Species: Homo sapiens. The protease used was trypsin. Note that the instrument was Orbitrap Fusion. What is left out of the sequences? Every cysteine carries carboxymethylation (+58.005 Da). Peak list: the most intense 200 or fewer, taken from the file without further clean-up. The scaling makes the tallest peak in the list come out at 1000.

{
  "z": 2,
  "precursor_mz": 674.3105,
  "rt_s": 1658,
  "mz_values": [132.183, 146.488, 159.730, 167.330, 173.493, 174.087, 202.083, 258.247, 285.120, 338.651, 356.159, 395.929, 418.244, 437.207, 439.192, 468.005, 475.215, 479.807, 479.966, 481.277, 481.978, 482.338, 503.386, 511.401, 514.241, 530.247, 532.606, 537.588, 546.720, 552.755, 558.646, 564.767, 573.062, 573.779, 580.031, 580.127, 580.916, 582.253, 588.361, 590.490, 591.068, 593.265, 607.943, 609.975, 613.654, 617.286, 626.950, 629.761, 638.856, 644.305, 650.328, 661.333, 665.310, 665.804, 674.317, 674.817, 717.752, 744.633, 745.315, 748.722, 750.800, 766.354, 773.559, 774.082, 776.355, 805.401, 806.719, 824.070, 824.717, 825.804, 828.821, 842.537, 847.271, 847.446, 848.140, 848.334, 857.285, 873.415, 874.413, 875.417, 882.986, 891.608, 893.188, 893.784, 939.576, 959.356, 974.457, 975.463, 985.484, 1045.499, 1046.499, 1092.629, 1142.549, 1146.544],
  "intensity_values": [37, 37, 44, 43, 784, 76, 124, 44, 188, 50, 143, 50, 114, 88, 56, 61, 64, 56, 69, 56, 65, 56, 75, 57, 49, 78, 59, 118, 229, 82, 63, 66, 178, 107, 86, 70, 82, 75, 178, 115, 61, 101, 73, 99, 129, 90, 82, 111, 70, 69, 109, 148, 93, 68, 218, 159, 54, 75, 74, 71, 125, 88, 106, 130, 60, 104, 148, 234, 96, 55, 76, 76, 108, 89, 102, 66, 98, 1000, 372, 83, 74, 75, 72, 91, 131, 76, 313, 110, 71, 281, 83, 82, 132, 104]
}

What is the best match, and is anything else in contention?
NSTATPDQDRDK
Posterior probability: 99%

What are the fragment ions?
174.087: a2
202.083: b2
285.120: b3-H2O
356.159: b4-H2O
418.244: y3
437.207: y7^2
475.215: b5
514.241: y9-H2O^2
564.767: y10-H2O^2
573.779: y10^2
617.286: y11^2
644.305: y5-NH3
661.333: y5
665.310: precursor-H2O^2
674.317: precursor^2
674.817: precursor^2 isotope
776.355: y6
873.415: y7
874.413: y7 isotope
875.417: y7 2nd isotope
974.457: y8
975.463: y8 isotope
1045.499: y9
1046.499: y9 isotope
1146.544: y10